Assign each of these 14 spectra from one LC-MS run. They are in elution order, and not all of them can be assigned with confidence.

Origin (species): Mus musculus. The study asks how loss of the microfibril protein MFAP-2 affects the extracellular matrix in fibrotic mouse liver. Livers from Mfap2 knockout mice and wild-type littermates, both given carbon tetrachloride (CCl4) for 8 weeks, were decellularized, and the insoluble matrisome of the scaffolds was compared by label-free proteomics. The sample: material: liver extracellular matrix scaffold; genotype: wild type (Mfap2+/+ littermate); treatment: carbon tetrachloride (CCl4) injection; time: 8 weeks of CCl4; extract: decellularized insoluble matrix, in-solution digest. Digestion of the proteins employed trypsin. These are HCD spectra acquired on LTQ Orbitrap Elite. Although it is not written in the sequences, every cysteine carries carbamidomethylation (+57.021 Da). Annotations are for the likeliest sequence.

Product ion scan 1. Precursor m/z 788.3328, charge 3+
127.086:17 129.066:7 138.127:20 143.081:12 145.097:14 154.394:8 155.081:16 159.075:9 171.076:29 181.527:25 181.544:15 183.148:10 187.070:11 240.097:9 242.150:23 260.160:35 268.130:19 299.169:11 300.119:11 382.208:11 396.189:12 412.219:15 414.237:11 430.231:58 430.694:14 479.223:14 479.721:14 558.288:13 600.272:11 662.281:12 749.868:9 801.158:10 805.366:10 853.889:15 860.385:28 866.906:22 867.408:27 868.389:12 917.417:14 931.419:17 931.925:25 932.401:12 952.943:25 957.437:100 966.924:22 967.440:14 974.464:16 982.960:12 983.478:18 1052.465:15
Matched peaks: y4 (600.272), y6 +PY (860.385), y6++ (430.694), y7 +P (957.437), y7++ (479.223), b2 +GE (187.070), a2 (159.075), y7++ 13C (479.721)
Proposed peptides:
- GEQCVDIDECTVPPYCHQR [60%]
- none of these [40%]

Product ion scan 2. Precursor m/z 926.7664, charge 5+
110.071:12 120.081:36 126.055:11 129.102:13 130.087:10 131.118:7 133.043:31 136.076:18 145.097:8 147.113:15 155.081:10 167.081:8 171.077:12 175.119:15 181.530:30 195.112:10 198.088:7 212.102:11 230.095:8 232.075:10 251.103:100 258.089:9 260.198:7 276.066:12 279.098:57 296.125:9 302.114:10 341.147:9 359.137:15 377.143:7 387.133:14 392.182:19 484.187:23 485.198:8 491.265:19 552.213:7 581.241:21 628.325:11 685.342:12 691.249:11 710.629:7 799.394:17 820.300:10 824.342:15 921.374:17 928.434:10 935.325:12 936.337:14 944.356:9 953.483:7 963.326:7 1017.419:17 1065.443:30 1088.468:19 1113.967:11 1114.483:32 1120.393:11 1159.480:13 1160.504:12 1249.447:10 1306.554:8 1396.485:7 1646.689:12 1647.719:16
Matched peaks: y1 +K (147.113), y2 +L (260.198), y4 +CA (491.265), y5 +H (628.325), y6 +G (685.342), y7 +N (799.394), y8 +E (928.434), y9 +C (1088.468), y10 +A (1159.480), y11 +F (1306.554), y14 +PNE (1646.689), y18++ (1065.443), y18+++ (710.629), y19++ +P (1113.967), b2 +DY (279.098), b3 +L (392.182), b4 +C (552.213), y1-H2O (129.102), y1-NH3 (130.087), a2 (251.103), PP internal (195.112), PN internal (212.102), PC-CO internal (230.095), CA internal (232.075), PC internal (258.089), CD internal (276.066), EPN internal (341.147), PCE internal (387.133), PPCE internal (484.187), PPPCE internal (581.241), imm(H) (110.071), imm(F) (120.081), imm(C(cam)) (133.043), imm(Y) (136.076)
Proposed peptides:
- DYLCDGQEDCRDGSDELGCASPPPCEPNEFACENGHCALK [90%]
PTMs: only the fixed ones
Share of listed intensity explained: 63%

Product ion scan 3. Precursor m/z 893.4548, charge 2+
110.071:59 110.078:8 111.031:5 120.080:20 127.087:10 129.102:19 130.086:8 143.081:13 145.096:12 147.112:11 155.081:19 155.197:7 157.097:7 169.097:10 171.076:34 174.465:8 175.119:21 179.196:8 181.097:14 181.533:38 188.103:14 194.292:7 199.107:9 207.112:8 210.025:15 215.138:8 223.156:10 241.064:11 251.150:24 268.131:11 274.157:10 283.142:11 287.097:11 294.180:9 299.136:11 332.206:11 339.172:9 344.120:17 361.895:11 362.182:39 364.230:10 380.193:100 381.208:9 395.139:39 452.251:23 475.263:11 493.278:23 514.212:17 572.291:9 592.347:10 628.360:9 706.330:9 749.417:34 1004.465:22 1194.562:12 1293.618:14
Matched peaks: y1 +K (147.112), y2 +F (294.180), y3 +S (381.208), y4 +A (452.251), y7 +PTV (749.417), y11 (1194.562), y12 +V (1293.618), b3 +EIH (380.193), b4 +L (493.278), b5 +V (592.347), y1-H2O (129.102), y1-NH3 (130.086), b3-H2O (362.182), b4-H2O (475.263), a2 (215.138), PT-H2O internal (181.097), PT internal (199.107), IH-CO internal (223.156), IH internal (251.150), imm(H) (110.071), imm(F) (120.080)
Proposed peptides:
- EIHLVSNEDPTVASFK [99%]
PTMs: none
Share of listed intensity explained: 50%

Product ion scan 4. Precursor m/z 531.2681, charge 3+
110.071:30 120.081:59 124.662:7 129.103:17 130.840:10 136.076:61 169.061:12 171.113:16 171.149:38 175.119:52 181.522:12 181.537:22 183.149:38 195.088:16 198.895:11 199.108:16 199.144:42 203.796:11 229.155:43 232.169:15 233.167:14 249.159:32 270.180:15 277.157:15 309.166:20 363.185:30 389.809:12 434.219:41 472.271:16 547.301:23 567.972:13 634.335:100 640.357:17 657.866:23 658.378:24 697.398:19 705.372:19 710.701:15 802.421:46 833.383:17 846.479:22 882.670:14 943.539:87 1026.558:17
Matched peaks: y1 +R (175.119), y3 +GM (363.185), y4 +A (434.219), y5 +L (547.301), y6 +S (634.335), y7 +A (705.372), y8 +P (802.421), b2 +VV (199.144), b3 +A (270.180), a2 (171.149), imm(F) (120.081)
Proposed peptides:
- VVAFSGDNPASLAGMR [99%]
PTMs: none
Share of listed intensity explained: 39%

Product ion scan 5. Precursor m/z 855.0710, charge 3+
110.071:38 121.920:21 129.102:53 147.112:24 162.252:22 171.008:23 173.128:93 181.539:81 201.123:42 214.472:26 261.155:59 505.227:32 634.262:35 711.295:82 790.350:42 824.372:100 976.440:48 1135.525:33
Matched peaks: y1 +K (147.112), y2 +N (261.155), y4 +ED (505.227), y5 +E (634.262), y7 +GV (790.350), y8 +W (976.440), b2 +TV (201.123), b6 (711.295), b7 +L (824.372), y1-H2O (129.102), a2 (173.128), imm(H) (110.071)
Proposed peptides:
- TVEDHELPTEVLSHWGVEEDNK [90%]
PTMs: none
Share of listed intensity explained: 76%

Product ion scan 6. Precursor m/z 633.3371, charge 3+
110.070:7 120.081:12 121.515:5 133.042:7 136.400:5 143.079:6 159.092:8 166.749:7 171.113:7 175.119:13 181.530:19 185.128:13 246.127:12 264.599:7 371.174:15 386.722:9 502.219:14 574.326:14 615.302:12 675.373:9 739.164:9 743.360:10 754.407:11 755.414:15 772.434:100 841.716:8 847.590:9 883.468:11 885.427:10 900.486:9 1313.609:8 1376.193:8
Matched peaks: y1 +R (175.119), y6 (574.326), y7 +T (675.373), y8 +P (772.434), y8++ (386.722), y9 +Q (900.486), b2 +LA (185.128), b8 (885.427), y8-H2O (754.407), y8-NH3 (755.414), y9-NH3 (883.468), PLC internal (371.174), PLCMI internal (615.302), PLCMIQ internal (743.360), imm(C(cam)) (133.042)
Proposed peptides:
- LAAQPLCMIQPTASGALR [90%]
PTMs: only the fixed ones
Share of listed intensity explained: 63%

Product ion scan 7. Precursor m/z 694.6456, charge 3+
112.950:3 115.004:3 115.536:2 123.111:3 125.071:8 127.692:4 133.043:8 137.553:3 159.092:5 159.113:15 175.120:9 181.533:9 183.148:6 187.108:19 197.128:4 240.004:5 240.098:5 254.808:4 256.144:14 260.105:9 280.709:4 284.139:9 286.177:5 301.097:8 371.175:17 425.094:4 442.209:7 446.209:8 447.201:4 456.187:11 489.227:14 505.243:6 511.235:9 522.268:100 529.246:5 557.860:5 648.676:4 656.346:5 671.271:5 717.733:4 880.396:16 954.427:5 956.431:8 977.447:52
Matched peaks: y1 +R (175.120), y4 +PSY (522.268), y7 +WGD (880.396), y8 +P (977.447), y8++ (489.227), b2 +SV (187.108), b3 +V (286.177), b4 +C (446.209), b6 +PI (656.346), y4-NH3 (505.243), b9-H2O (956.431), a2 (159.113), PW-CO internal (256.144), VC internal (260.105), PW internal (284.139), CPI internal (371.175), PWGD internal (456.187), PICAS internal (529.246), imm(C(cam)) (133.043), imm(W) (159.092)
Proposed peptides:
- SVVCPICASMPWGDPSYR [90%]
PTMs: only the fixed ones
Share of listed intensity explained: 74%

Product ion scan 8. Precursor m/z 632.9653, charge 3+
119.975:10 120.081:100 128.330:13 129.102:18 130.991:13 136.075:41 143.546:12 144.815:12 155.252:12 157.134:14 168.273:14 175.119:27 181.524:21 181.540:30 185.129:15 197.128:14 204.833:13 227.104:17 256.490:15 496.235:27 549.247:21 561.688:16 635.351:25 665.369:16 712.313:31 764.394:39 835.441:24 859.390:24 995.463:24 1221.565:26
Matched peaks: y1 +R (175.119), y5 (635.351), y6 +E (764.394), y8 +CA (995.463), y10 +PE (1221.565), b2 +AL (185.129), a2 (157.134), VP internal (197.128), PE internal (227.104), imm(F) (120.081), imm(Y) (136.075)
Proposed peptides:
- ALYDNVPECAEELAFR [90%]
PTMs: only the fixed ones
Share of listed intensity explained: 50%

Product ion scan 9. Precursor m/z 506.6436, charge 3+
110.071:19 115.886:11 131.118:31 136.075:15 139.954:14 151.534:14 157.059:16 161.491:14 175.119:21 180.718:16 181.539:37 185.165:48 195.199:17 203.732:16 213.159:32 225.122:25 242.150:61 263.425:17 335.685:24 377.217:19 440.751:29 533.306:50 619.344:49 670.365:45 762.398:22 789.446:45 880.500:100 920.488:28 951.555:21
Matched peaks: y1 +R (175.119), y5 (533.306), y6 +H (670.365), y6++ (335.685), y8 +PL (880.500), y8++ (440.751), b2 +LQ (242.150), b2-NH3 (225.122), LV-CO internal (185.165), LV internal (213.159), imm(H) (110.071)
Proposed peptides:
- LQLVLAPLHSLASR [90%]
PTMs: none
Share of listed intensity explained: 53%

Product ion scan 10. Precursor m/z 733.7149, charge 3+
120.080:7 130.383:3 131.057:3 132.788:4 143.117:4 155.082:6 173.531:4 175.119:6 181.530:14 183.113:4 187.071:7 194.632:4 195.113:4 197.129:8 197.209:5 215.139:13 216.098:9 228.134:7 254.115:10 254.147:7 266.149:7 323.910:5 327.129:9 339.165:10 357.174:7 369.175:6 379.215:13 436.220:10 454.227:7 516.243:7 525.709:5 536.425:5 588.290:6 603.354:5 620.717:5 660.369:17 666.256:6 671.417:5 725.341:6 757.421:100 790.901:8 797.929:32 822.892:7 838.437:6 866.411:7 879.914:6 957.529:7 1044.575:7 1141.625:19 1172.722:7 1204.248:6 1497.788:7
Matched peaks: y1 +R (175.119), y5 (603.354), y6 +G (660.369), y7 +P (757.421), y7++ (379.215), y9 +SL (957.529), y10 +S (1044.575), y11 +P (1141.625), y15 (1497.788), y16++ +P (797.929), b2 +AD (187.071), b4-H2O (327.129), PG internal (155.082), PP internal (195.113), PPA internal (266.149), PAST internal (357.174), PPAST internal (454.227), imm(F) (120.080)
Proposed peptides:
- ADASLFPPASTPSSLPGLEVSR [90%]
PTMs: none
Share of listed intensity explained: 55%

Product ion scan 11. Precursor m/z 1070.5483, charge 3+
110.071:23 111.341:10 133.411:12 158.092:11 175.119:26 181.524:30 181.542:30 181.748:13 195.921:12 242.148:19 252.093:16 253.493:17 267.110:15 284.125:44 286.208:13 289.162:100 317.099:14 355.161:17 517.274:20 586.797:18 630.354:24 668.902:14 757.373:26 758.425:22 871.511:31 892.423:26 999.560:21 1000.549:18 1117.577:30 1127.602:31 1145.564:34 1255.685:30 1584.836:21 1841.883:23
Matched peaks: y1 +R (175.119), y2 +N (289.162), y4 +LD (517.274), y5 +L (630.354), y6 +Q (758.425), y7 +L (871.511), y8 +Q (999.560), y9 +Q (1127.602), y10 +Q (1255.685), y13 +SEI (1584.836), b9 (892.423), b12 +PGV (1145.564), b18 (1841.883), y1-NH3 (158.092), a12 (1117.577), IQ internal (242.148), HE internal (267.110), PAD internal (284.125), PADA internal (355.161), imm(H) (110.071)
Proposed peptides:
- (-17.03)-QQPADAAARPGVHETLSEIQQQLQLLDNR [90%]
PTMs: cyclisation to pyroglutamate on the N-terminus
Share of listed intensity explained: 70%

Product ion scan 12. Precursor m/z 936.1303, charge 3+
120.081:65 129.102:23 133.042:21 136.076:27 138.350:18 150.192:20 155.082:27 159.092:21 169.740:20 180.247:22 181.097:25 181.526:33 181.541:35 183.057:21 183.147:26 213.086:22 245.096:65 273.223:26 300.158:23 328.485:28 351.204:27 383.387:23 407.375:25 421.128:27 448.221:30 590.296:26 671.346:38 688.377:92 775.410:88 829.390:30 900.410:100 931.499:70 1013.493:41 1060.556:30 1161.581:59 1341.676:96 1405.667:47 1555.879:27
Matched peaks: y6 (688.377), y7 +S (775.410), y9 +GV (931.499), y11 +TE (1161.581), y13 +PM(+15.99) (1405.667), b9 (900.410), b10 +I (1013.493), y6-NH3 (671.346), y13-CH4SO (1341.676), b7-H2O (590.296), PG internal (155.082), PM(+15.99) internal (245.096), PGPV internal (351.204), imm(F) (120.081), imm(Y) (136.076)
Proposed peptides:
- APGPVDAYEIQFIPM(+15.99)TEGVSPPFTAR [90%]
PTMs: oxidation on M15
Share of listed intensity explained: 60%

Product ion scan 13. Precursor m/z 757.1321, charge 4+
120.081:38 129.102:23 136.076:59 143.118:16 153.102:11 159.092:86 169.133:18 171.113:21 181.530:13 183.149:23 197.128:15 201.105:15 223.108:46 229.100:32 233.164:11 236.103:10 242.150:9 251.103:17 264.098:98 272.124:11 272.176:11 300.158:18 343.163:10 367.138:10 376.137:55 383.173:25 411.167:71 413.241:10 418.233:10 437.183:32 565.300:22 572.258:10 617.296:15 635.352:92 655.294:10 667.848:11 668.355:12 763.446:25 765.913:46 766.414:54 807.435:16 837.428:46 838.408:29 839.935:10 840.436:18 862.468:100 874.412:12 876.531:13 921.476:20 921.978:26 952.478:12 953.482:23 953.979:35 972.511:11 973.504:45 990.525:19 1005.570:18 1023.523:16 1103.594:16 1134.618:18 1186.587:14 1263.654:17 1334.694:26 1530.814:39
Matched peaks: y5 (635.352), y6 +K (763.446), y7 +I (876.531), y8 +E (1005.570), y9 +E (1134.618), y10 +E (1263.654), y11 +A (1334.694), y11++ (667.848), y13 +PV (1530.814), y13++ (765.913), y16++ +PM(+15.99)M (953.482), b2 +SY (251.103), b3 +W (437.183), y16-CH4SO++ (921.476), y21-NH3++ (1186.587), a2 (223.108), VAE internal (300.158), PM(+15.99)M internal (376.137), PM(+15.99)MPV internal (572.258), PVAEEE internal (655.294), imm(Y) (136.076), imm(W) (159.092), y11++ 13C (668.355), y13++ 13C (766.414), y16-CH4SO++ 13C (921.978), y16++ 13C (953.979)
Proposed peptides:
- SYWLSTTAPLPM(+15.99)MPVAEEEIKPYISR [45%]
- SYWLSTTAPLPMM(+15.99)PVAEEEIKPYISR [45%]
The doubt is over which residue is modified.

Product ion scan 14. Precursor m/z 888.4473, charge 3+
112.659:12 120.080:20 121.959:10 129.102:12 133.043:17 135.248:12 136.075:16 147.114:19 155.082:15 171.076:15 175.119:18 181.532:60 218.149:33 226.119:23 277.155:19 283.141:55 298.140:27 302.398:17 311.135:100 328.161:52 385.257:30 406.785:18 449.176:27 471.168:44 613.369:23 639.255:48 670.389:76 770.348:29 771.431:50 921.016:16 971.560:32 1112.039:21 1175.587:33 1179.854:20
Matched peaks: y1 +K (147.114), y2 +A (218.149), y6 (613.369), y7 +G (670.389), y8 +T (771.431), y10 +SL (971.560), b4 (311.135), b5 +C (471.168), b8 +SVL (770.348), y1-H2O (129.102), b7-H2O (639.255), a4 (283.141), GP internal (155.082), PQ internal (226.119), LY internal (277.155), imm(C(cam)) (133.043), imm(Y) (136.075)
Proposed peptides:
- (-17.03)-QGAACSVLYLTSVETESLTGPQAVAK [90%]
PTMs: cyclisation to pyroglutamate on the N-terminus
Share of listed intensity explained: 60%